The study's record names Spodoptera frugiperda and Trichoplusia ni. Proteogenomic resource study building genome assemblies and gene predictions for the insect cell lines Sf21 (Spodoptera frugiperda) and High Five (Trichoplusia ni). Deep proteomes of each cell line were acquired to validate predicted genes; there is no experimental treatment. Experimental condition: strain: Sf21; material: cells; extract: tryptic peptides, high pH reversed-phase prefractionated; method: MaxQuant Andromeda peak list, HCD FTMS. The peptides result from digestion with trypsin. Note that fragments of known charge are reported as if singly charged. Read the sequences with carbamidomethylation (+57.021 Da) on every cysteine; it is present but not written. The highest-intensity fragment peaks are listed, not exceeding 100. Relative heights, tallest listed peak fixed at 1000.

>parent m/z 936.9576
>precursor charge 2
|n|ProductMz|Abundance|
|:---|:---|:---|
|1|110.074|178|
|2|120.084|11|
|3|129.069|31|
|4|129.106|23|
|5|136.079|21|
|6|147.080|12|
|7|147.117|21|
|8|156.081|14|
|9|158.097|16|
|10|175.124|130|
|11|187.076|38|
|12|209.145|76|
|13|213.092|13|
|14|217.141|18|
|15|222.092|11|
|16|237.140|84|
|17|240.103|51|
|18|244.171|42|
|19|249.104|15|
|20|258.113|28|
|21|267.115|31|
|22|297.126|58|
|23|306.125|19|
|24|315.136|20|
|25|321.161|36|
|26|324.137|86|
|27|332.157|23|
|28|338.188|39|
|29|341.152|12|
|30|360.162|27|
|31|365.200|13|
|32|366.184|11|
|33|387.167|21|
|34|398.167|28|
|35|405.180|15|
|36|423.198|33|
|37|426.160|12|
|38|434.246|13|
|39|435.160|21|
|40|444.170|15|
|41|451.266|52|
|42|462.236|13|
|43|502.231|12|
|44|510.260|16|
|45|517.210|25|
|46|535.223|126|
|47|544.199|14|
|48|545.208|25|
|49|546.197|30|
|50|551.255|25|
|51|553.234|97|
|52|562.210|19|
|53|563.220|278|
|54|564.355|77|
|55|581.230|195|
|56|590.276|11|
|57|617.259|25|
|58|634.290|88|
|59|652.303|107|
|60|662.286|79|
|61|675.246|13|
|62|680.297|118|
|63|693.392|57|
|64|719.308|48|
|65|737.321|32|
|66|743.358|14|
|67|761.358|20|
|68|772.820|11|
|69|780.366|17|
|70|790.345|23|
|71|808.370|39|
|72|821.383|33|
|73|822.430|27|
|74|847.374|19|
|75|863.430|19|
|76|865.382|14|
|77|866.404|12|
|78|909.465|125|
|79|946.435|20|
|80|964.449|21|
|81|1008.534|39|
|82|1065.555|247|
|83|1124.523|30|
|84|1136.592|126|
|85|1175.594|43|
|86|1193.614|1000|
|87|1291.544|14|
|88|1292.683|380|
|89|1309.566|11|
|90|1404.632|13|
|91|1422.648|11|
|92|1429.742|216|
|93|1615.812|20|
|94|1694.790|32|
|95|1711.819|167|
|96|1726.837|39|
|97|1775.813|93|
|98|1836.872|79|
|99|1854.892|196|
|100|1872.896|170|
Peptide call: EQGEHVGAGVSEEILYR 99%
Theoretical neutral mass: 1871.9014 Da
Mass error: -0.4 ppm
Matched intensity: 60%
Bond coverage: 12 of 16
Measured neutral mass: 1871.901 Da
Residues whose order the peaks leave open: E1-Q2, G3-E4, L15-R17
Fragment ions:
m/z 1193.614: y11+
m/z 1292.683: y12+
m/z 563.220: b5-H2O+
m/z 1065.555: y9+
m/z 1429.742: y13+
m/z 581.230: b5+
m/z 1872.896: p+
m/z 1136.592: y10+
m/z 909.465: y7+
m/z 680.297: b6+
m/z 652.303: a6+
m/z 553.234: a5+
m/z 662.286: b6-H2O+
m/z 564.355: y4+
m/z 693.392: y5+
m/z 451.266: y3+
m/z 719.308: b7-H2O+
m/z 1175.594: y11-H2O+
m/z 1008.534: y8+
m/z 1726.837: y16-NH3+
m/z 423.198: internal-GEHV
m/z 737.321: b7+
m/z 822.430: y6+
m/z 790.345: b8-H2O+
m/z 964.449: b10+
m/z 946.435: b10-H2O+
m/z 1615.812: y15+
m/z 847.374: b9-H2O+
m/z 863.430: y16-H2O++
m/z 444.170: b4+
m/z 865.382: b9+
m/z 1291.544: b13-H2O+
m/z 1404.632: b14-H2O+
m/z 426.160: b4-H2O+
m/z 1309.566: b13+
m/z 1422.648: b14+